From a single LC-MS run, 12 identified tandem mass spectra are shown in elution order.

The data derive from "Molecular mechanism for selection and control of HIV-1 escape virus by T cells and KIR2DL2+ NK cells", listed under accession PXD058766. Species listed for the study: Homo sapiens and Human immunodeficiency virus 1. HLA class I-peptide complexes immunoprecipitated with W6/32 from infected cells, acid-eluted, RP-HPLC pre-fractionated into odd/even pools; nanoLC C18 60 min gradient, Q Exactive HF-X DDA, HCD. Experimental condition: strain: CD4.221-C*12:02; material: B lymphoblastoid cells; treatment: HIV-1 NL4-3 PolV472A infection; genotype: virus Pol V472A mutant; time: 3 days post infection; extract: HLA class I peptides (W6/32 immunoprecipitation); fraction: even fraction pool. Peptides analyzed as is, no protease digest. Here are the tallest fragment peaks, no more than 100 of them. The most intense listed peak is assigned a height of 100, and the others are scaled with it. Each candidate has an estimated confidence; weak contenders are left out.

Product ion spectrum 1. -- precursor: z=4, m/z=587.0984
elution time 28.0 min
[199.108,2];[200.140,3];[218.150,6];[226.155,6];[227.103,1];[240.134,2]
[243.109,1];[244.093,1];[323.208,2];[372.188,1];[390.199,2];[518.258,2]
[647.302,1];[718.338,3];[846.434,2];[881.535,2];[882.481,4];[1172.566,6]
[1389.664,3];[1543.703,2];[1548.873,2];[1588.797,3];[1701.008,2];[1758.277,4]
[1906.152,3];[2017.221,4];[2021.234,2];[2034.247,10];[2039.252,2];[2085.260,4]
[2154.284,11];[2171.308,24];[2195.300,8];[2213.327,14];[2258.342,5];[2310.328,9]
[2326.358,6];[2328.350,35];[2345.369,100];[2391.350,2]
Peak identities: y_15 at 1906.152, y_16 at 2034.247, y_17 at 2171.308, y_18 at 2258.342, b_14 at 1701.008, b_17 at 2085.260, b_18 at 2213.327, y_2-H2O at 243.109, y_2-NH3 at 244.093, y_3-NH3 at 372.188, y_16-NH3 at 2017.221, y_17-NH3 at 2154.284, b_18-H2O at 2195.300, precursor at 2345.369
First choice: SSHKTFRIKRFLAKKQKQN [90%]
Chemical formula: C105H177N35O26
Share of listed intensity explained: 62%
Cleavages seen: 7 of 18

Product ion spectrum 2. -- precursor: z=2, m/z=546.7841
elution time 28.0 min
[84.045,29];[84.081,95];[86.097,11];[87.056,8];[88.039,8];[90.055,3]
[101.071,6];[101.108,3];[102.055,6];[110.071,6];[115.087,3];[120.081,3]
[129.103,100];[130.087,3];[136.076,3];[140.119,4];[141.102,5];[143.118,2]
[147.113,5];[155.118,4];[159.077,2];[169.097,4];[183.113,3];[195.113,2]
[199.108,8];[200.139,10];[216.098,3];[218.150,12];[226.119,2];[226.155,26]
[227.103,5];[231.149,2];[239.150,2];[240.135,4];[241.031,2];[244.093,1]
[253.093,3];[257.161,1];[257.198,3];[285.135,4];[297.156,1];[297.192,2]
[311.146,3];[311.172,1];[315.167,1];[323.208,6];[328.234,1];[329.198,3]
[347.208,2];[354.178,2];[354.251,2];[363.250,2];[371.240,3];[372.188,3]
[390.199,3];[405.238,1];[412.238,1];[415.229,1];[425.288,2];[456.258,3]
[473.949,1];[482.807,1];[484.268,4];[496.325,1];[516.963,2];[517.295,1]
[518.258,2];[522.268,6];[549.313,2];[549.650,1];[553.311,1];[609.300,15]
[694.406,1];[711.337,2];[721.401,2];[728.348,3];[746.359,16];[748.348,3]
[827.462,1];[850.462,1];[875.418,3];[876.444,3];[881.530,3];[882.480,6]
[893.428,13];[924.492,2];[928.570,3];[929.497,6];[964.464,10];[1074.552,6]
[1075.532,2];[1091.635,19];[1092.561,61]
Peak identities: y_4 at 522.268, y_5 at 609.300, y_6 at 746.359, y_7 at 893.428, y_8 at 964.464, b_2 at 200.139, b_3 at 347.208, b_4 at 484.268, y_6-H2O at 728.348, y_7-H2O at 875.418, b_2-NH3 at 183.113, b_3-H2O at 329.198, a_1 at 101.108, precursor at 1092.561, immonium K-NH3 at 84.081, immonium H at 110.071, immonium F at 120.081, immonium Y at 136.076
First choice: KAFHSPRSY [99%]
Chemical formula: C50H73N15O13
Share of listed intensity explained: 40%
Cleavages seen: 5 of 8

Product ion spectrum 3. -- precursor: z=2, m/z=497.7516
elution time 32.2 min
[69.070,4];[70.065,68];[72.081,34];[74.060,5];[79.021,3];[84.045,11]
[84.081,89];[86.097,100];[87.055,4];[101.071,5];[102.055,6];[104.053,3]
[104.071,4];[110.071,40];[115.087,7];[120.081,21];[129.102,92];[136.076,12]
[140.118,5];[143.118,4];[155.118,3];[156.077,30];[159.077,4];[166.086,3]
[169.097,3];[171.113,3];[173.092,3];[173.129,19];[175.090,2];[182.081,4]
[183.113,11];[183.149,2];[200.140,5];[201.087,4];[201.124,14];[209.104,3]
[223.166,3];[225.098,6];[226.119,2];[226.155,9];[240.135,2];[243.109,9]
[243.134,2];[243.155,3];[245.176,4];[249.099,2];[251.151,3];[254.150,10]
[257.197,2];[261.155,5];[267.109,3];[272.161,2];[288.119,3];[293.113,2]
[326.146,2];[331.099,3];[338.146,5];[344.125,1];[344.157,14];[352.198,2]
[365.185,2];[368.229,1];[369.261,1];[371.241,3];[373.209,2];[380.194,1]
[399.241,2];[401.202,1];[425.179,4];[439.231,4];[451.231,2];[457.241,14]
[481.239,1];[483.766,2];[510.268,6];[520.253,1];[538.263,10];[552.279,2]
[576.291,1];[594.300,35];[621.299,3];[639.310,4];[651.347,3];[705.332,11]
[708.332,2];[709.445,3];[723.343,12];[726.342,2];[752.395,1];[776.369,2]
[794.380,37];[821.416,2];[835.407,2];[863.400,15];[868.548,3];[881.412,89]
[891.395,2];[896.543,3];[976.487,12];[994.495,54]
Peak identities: y_1 at 156.077, y_2 at 243.109, y_3 at 344.157, y_4 at 457.241, y_5 at 594.300, y_6 at 723.343, y_7 at 794.380, y_8 at 881.412, b_2 at 201.124, b_3 at 272.161, b_4 at 401.202, b_5 at 538.263, b_6 at 651.347, b_7 at 752.395, y_2-H2O at 225.098, y_3-H2O at 326.146, y_4-H2O at 439.231, y_5-H2O at 576.291, y_6-H2O at 705.332, y_7-H2O at 776.369, y_8-H2O at 863.400, b_2-H2O at 183.113, b_3-H2O at 254.150, b_5-H2O at 520.253, b_8-H2O at 821.416, a_2 at 173.129, a_4 at 373.209, a_5 at 510.268, precursor at 994.495, internal-SA at 159.077, internal-AE-CO at 173.092, internal-AE at 201.087, internal-EH-H2O at 249.099, internal-HL at 251.151, internal-EH at 267.109, internal-SAE at 288.119, internal-AEH at 338.146, internal-HLT at 352.198, internal-EHL at 380.194, internal-SAEH at 425.179, internal-AEHL at 451.231, internal-EHLT at 481.239, immonium T at 74.060, immonium E-H2O at 84.045, immonium L/I at 86.097, immonium E at 102.055, immonium H at 110.071
First choice: ISAEHLTSH [99%]
Chemical formula: C42H67N13O15
Share of listed intensity explained: 57%
Cleavages seen: 8 of 8

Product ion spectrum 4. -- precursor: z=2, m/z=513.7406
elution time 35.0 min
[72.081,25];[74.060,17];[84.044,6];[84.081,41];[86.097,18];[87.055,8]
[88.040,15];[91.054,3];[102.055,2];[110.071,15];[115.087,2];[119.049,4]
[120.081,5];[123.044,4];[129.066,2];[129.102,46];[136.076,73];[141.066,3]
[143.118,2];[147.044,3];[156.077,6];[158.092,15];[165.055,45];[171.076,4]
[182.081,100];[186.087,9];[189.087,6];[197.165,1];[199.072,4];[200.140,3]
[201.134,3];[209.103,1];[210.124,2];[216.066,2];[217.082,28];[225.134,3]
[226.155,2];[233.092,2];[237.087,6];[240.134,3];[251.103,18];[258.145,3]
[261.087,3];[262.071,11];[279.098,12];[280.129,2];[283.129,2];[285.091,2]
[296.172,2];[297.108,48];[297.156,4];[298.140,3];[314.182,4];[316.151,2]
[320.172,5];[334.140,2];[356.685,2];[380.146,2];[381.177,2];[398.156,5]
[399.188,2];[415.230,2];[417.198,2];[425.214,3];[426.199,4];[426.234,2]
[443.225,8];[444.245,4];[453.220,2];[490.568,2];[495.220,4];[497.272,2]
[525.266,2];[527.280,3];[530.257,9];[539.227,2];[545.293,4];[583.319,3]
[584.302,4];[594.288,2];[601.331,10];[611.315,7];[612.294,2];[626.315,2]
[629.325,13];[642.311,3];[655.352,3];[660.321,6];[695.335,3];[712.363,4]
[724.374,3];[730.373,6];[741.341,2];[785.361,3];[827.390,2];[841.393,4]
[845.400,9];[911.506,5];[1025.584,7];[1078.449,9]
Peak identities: y_1 at 182.081, y_2 at 297.108, y_3 at 398.156, y_7 at 841.393, b_2 at 186.087, b_3 at 314.182, b_4 at 443.225, b_5 at 530.257, b_6 at 629.325, b_7 at 730.373, b_8 at 845.400, y_2-H2O at 279.098, y_3-H2O at 380.146, b_3-H2O at 296.172, b_3-NH3 at 297.156, b_4-H2O at 425.214, b_4-NH3 at 426.199, b_6-H2O at 611.315, b_6-NH3 at 612.294, b_7-H2O at 712.363, b_7-H2O^2+ at 356.685, b_8-H2O at 827.390, a_1 at 87.055, a_2 at 158.092, a_4 at 415.230, a_6 at 601.331, internal-ES-CO at 189.087, internal-ES-H2O at 199.072, internal-AK at 200.140, internal-ES at 217.082, internal-KE-H2O at 240.134, internal-KE at 258.145, internal-ESV-H2O at 298.140, internal-ESV at 316.151, internal-ESVT at 417.198, internal-KESV at 444.245, immonium V at 72.081, immonium T at 74.060, immonium E-H2O at 84.044, immonium K-NH3 at 84.081, immonium D at 88.040, immonium E at 102.055, immonium Y at 136.076
First choice: NAKESVTDY [99%]
Chemical formula: C43H67N11O18
Share of listed intensity explained: 63%
Cleavages seen: 7 of 8

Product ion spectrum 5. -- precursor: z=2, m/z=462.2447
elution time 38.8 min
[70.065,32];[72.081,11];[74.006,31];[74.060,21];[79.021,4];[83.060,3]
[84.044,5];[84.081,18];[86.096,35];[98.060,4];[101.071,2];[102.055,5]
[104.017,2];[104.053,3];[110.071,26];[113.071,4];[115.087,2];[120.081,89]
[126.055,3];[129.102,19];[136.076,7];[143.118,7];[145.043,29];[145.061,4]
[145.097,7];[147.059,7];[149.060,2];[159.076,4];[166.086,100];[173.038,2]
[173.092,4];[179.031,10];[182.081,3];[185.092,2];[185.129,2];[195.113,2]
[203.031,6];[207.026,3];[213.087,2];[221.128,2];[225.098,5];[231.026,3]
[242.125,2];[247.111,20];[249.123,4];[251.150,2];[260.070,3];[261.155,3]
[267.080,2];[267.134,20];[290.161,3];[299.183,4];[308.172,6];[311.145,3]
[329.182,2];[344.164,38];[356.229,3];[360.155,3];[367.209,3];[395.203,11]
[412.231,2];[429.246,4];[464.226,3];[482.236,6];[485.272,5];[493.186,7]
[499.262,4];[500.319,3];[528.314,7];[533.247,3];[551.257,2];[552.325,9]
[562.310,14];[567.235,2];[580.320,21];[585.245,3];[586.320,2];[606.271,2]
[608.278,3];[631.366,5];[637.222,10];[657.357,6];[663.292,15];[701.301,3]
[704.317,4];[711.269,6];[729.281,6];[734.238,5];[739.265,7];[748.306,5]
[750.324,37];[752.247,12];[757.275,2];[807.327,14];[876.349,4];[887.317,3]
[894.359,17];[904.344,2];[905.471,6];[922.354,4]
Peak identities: y_1 at 166.086, y_2 at 267.134, b_2 at 173.092, b_5 at 429.246, b_6 at 528.314, b_7 at 657.357, b_7^2+ at 329.182, y_2-H2O at 249.123, a_1 at 74.060, a_2 at 145.097, a_6 at 500.319, internal-KGAV at 356.229, immonium V at 72.081, immonium E-H2O at 84.044, immonium K-NH3 at 84.081, immonium E at 102.055, immonium F at 120.081
First choice: TAKGAVETF [99%]
Chemical formula: C41H66N10O14
Share of listed intensity explained: 33%
Cleavages seen: 5 of 8

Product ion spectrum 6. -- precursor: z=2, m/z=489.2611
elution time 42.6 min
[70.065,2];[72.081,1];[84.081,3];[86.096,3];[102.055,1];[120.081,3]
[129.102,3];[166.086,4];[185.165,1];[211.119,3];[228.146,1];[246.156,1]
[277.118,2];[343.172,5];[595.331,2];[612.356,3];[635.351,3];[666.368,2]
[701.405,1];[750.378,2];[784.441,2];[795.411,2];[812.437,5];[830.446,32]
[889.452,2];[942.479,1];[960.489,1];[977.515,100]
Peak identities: y_1 at 166.086, y_5 at 635.351, y_6 at 750.378, b_2 at 228.146, b_3 at 343.172, b_5 at 612.356, b_7 at 812.437, y_2-H2O at 277.118, y_7-NH3 at 889.452, b_2-NH3 at 211.119, b_5-NH3 at 595.331, b_6-NH3 at 666.368, b_7-NH3 at 795.411, a_7 at 784.441, precursor at 977.515, immonium L/I at 86.096, immonium E at 102.055, immonium F at 120.081
First choice: ARDLRAEF [99%]
Chemical formula: C42H68N14O13
Share of listed intensity explained: 75%
Cleavages seen: 4 of 7

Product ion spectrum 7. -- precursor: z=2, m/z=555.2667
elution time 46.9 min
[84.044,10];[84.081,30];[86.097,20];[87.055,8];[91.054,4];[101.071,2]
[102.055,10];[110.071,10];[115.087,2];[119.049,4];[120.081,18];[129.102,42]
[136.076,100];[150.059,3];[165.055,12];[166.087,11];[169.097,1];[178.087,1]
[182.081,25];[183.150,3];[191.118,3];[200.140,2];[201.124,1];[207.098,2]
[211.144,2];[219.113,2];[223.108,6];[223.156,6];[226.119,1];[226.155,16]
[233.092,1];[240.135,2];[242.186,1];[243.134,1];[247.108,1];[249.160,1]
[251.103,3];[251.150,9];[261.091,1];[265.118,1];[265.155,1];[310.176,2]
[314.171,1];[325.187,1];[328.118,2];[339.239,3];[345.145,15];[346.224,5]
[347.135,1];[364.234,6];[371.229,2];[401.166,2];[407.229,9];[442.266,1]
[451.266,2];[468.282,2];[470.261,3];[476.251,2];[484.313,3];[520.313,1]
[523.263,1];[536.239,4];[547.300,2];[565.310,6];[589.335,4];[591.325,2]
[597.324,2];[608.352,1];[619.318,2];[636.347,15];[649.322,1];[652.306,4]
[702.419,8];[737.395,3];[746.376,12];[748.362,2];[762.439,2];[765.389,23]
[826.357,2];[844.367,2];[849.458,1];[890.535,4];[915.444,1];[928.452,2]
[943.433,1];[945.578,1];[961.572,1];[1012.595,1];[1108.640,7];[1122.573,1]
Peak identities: y_1 at 182.081, y_2 at 345.145, b_2 at 251.150, b_3 at 364.234, b_4 at 451.266, b_5 at 565.310, b_6 at 636.347, b_7 at 765.389, b_8 at 928.452, b_3-H2O at 346.224, b_5-H2O at 547.300, b_6-NH3 at 619.318, b_7-NH3 at 748.362, a_2 at 223.156, a_6 at 608.352, a_7 at 737.395, internal-IS at 201.124, immonium E-H2O at 84.044, immonium L/I at 86.097, immonium N at 87.055, immonium E at 102.055, immonium H at 110.071, immonium Y at 136.076
First choice: HIISNAEYY [99%]
Chemical formula: C51H72N12O16
Share of listed intensity explained: 50%
Cleavages seen: 7 of 8
Probably co-isolated: FAKEILPKY, charge 2, m/z 554.82; its peaks: b_2 at 219.113, y_2 at 310.176, y_3 at 407.229, b_4 at 476.251, y_4 at 520.313, b_5 at 589.335, b_6 at 702.419, y_6 at 762.439, y_7 at 890.535, y_8 at 961.572

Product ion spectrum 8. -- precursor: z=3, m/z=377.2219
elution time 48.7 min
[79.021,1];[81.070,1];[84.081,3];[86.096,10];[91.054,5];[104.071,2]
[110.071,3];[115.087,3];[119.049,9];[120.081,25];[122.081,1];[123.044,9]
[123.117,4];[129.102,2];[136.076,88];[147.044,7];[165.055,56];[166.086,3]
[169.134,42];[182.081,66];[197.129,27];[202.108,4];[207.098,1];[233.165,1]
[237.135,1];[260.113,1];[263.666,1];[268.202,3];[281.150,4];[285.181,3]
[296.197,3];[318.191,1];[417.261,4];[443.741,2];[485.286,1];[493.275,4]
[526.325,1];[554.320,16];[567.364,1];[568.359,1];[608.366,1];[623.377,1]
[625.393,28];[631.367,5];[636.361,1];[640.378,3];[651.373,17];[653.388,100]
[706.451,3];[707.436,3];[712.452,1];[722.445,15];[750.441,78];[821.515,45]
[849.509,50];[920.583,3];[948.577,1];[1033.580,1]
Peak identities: y_1 at 182.081, y_2 at 281.150, b_3 at 417.261, b_4 at 554.320, b_5 at 653.388, b_6 at 750.441, b_7 at 849.509, b_8 at 948.577, b_5-NH3 at 636.361, b_5-H2O^2+ at 318.191, a_2 at 233.165, a_4 at 526.325, a_5 at 625.393, a_6 at 722.445, a_7 at 821.515, a_8 at 920.583, internal-VP-CO at 169.134, internal-VP at 197.129, internal-HV at 237.135, internal-VPV at 296.197, immonium L/I at 86.096, immonium H at 110.071, immonium F at 120.081, immonium Y at 136.076
First choice: FLRHVPVVY [99%]
Chemical formula: C56H84N14O11
Share of listed intensity explained: 79%
Cleavages seen: 6 of 8

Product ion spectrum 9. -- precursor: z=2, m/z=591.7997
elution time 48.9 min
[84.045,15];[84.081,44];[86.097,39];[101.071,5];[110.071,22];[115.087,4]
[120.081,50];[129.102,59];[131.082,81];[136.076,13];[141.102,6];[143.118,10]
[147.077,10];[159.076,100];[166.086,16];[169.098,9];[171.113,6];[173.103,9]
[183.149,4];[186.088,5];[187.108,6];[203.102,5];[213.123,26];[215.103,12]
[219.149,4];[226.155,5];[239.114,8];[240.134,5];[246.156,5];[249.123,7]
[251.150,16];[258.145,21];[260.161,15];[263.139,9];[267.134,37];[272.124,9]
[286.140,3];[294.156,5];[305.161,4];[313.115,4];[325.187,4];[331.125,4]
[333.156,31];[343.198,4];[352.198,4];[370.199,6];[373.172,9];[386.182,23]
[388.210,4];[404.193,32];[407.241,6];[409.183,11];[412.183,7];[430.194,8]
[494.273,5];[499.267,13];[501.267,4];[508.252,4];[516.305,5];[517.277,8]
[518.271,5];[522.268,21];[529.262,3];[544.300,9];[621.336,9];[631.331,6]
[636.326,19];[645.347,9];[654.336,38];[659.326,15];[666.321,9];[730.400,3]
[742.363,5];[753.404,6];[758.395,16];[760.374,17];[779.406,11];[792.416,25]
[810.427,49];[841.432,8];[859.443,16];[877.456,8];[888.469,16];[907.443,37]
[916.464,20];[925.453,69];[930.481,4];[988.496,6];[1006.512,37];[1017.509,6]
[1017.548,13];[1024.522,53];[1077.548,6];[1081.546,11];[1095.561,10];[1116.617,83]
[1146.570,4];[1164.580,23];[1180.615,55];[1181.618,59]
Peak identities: y_1 at 166.086, y_2 at 267.134, y_3 at 404.193, y_4 at 517.277, y_5 at 654.336, y_6 at 753.404, y_7 at 810.427, y_8 at 925.453, y_9 at 1024.522, y_10 at 1095.561, b_2 at 159.076, b_3 at 258.145, b_4 at 373.172, b_5 at 430.194, b_6 at 529.262, b_7 at 666.321, b_8 at 779.406, b_9 at 916.464, b_10 at 1017.509, y_2-H2O at 249.123, y_3-H2O at 386.182, y_4-H2O at 499.267, y_5-H2O at 636.326, y_7-H2O at 792.416, y_8-H2O at 907.443, y_9-H2O at 1006.512, y_10-H2O at 1077.548, b_3-H2O at 240.134, b_5-H2O at 412.183, a_2 at 131.082, a_6 at 501.267, a_9 at 888.469, internal-AV-CO at 143.118, internal-AV at 171.113, internal-VD-CO at 187.108, internal-VD at 215.103, internal-HT at 239.114, internal-HL at 251.150, internal-VDG at 272.124, internal-AVD at 286.140, internal-GVH at 294.156, internal-LHT at 352.198, internal-HLH at 388.210, internal-GVHL at 407.241, internal-DGVH at 409.183, immonium L/I at 86.097, immonium H at 110.071, immonium F at 120.081
First choice: SAVDGVHLHTF [99%]
Chemical formula: C53H79N15O16
Share of listed intensity explained: 58%
Cleavages seen: 10 of 10

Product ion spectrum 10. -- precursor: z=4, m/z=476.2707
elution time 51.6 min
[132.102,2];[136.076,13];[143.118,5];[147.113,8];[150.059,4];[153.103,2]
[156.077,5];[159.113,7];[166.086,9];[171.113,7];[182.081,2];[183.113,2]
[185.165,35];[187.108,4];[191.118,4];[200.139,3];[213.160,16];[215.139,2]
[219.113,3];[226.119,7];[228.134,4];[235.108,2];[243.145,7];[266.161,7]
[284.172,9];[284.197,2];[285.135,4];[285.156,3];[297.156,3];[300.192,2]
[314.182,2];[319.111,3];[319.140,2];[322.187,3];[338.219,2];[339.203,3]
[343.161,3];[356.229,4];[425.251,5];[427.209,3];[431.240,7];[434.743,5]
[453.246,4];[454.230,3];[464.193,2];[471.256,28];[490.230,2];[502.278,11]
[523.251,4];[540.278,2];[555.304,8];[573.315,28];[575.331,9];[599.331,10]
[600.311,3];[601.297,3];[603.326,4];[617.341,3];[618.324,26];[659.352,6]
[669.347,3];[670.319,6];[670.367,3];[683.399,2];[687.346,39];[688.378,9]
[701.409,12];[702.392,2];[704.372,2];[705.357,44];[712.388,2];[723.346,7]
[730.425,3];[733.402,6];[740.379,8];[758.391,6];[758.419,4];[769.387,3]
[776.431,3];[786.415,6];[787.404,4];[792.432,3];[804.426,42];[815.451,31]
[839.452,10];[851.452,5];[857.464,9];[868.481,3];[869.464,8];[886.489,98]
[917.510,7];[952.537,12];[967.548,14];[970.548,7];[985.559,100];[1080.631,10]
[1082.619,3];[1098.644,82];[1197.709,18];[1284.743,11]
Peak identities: y_1 at 147.113, y_2 at 284.172, y_3 at 431.240, y_4 at 502.278, y_5 at 573.315, y_6 at 701.409, y_7 at 815.451, y_8 at 886.489, y_9 at 985.559, y_10 at 1098.644, y_11 at 1197.709, y_12 at 1284.743, b_2 at 243.145, b_3 at 356.229, b_4 at 471.256, b_5 at 618.324, b_6 at 705.357, b_7 at 804.426, b_8 at 917.510, y_2-H2O at 266.161, y_8-NH3 at 869.464, b_2-NH3 at 226.119, b_3-H2O at 338.219, b_3-NH3 at 339.203, b_4-H2O at 453.246, b_4-NH3 at 454.230, b_5-H2O at 600.311, b_5-NH3 at 601.297, b_6-H2O at 687.346, b_7-H2O at 786.415, b_7-NH3 at 787.404, a_7 at 776.431, internal-VA-CO at 143.118, internal-SV-CO at 159.113, internal-VA at 171.113, internal-VI-CO at 185.165, internal-SV at 187.108, internal-AF-CO at 191.118, internal-KA at 200.139, internal-VI at 213.160, internal-AF at 219.113, internal-NL at 228.134, internal-FS at 235.108, internal-IVA at 284.197, internal-FH at 285.135, internal-VAN at 285.156, internal-SVI at 300.192, internal-ANK at 314.182, internal-NLD at 343.161, internal-AAFH at 427.209, internal-NLDF at 490.230
First choice: KNLDFSVIVANKAAFHK [99%]
Chemical formula: C88H140N24O23
Share of listed intensity explained: 75%
Cleavages seen: 15 of 16

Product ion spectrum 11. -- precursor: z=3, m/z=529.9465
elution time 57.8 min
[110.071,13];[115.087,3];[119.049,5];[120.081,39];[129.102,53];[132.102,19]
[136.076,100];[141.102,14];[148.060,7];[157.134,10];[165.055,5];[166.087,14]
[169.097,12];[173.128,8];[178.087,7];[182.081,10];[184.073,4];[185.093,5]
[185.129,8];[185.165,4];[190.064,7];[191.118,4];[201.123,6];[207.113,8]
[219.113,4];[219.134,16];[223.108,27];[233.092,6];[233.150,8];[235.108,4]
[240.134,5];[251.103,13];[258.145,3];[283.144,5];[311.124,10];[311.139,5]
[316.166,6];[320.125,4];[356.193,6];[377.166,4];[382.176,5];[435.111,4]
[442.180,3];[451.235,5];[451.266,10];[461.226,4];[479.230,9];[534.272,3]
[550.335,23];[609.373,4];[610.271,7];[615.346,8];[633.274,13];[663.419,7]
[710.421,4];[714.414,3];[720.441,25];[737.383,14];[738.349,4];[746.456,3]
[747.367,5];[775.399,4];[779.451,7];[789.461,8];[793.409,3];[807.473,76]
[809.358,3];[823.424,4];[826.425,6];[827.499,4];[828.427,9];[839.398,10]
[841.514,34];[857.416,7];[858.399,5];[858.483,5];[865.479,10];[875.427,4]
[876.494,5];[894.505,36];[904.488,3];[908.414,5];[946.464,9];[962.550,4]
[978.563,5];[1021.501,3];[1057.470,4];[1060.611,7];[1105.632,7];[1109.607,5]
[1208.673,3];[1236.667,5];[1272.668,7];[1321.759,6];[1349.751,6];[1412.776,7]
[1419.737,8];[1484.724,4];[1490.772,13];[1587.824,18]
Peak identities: y_1 at 148.060, y_2 at 311.124, y_6 at 737.383, y_7 at 865.479, y_8 at 978.563, y_9 at 1109.607, y_10 at 1272.668, y_11 at 1419.737, y_12 at 1490.772, b_2 at 169.097, b_3 at 316.166, b_4 at 479.230, b_5 at 610.271, a_2 at 141.102, a_4 at 451.235, precursor at 1587.824, internal-AFY at 382.176, internal-FYM at 442.180, immonium F at 120.081, immonium Y at 136.076
First choice: PAFYMLKGKLQYE [99%]
Chemical formula: C76H114N16O19S
Share of listed intensity explained: 29%
Cleavages seen: 9 of 12
Probably co-isolated: YSSGLVRLY, charge 2, m/z 529.29; its peaks: y_1 at 182.081, b_2 at 251.103, y_3 at 451.266, y_4 at 550.335, y_5 at 663.419, y_6 at 720.441, y_7 at 807.473, b_8 at 876.494, y_8 at 894.505

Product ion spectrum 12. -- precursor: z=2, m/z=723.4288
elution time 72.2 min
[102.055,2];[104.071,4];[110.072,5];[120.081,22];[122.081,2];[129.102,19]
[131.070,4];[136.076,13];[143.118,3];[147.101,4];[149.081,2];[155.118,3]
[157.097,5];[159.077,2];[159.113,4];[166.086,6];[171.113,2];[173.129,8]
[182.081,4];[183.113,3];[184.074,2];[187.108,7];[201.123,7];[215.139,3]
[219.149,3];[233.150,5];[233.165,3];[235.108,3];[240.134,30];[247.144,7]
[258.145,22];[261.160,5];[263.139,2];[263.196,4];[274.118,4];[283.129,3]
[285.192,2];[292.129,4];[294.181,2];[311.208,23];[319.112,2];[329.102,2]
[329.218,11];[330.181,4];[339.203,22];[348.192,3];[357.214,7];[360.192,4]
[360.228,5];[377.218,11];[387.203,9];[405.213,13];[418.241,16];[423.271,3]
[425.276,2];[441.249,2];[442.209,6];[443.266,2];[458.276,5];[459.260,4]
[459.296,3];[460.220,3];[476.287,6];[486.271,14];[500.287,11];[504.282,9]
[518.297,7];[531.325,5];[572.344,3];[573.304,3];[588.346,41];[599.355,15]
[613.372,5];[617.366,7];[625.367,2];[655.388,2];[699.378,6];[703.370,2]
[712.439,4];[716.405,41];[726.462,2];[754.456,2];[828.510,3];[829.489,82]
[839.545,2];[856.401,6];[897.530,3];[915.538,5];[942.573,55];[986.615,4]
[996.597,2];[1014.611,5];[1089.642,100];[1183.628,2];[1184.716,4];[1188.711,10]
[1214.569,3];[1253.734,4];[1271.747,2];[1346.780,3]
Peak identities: y_4 at 418.241, y_5 at 531.325, y_6 at 588.346, y_7 at 716.405, y_8 at 829.489, y_9 at 942.573, y_10 at 1089.642, y_11 at 1188.711, y_13 at 1346.780, b_2 at 157.097, b_3 at 258.145, b_4 at 357.214, b_5 at 504.282, b_6 at 617.366, b_9 at 915.538, b_11 at 1184.716, b_12 at 1271.747, y_7-NH3 at 699.378, b_3-H2O at 240.134, b_4-H2O at 339.203, b_5-H2O at 486.271, b_6-H2O at 599.355, b_7-H2O at 712.439, b_12-H2O at 1253.734, a_2 at 129.102, a_4 at 329.218, a_5 at 476.287, internal-GL-CO at 143.118, internal-GT at 159.077, internal-SV-CO at 159.113, internal-GL at 171.113, internal-TV-CO at 173.129, internal-TV-H2O at 183.113, internal-SV at 187.108, internal-TV at 201.123, internal-VF-CO at 219.149, internal-FI-CO at 233.165, internal-VF at 247.144, internal-FI at 261.160, internal-TVF-H2O at 330.181, internal-TVF at 348.192, internal-VFI at 360.228, internal-GTVF at 405.213, immonium F at 120.081
First choice: VGTVFIIQGLRSVG [99%]
Chemical formula: C66H112N18O18
Share of listed intensity explained: 73%
Cleavages seen: 12 of 13